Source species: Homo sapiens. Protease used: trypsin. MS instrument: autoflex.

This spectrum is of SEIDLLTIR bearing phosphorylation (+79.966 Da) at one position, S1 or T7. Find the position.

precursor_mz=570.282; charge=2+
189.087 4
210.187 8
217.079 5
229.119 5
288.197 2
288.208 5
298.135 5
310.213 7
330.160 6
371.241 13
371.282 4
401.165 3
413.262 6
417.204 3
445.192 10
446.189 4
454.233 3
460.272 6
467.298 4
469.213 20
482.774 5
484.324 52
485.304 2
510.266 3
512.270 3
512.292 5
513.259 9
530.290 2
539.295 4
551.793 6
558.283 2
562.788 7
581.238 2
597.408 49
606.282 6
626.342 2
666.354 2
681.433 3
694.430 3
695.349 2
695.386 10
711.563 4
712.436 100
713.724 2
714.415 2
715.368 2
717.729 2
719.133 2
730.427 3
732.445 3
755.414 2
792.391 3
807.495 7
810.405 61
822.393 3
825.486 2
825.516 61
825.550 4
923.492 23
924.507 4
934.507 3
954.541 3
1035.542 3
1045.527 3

It sits on T7: SEIDLLT[Phospho]IR. It is T7, and not S1, that fits y3 at 469.213, y6 at 810.405 and y7 at 923.492.

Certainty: 99%
What each peak is: a2 at 189.087, b2 at 217.079, internal-ID at 229.119, y2 at 288.208, b3 at 330.160, y3-98 at 371.241, y7-98^2 at 413.262, b4 at 445.192, y3 at 469.213, y4-98 at 484.324, b5 at 558.283, y5-98 at 597.408, y5 at 695.386, y6-98 at 712.436, y6-18 at 792.391, y6 at 810.405, y7-98 at 825.516, y7 at 923.492, y8-98 at 954.541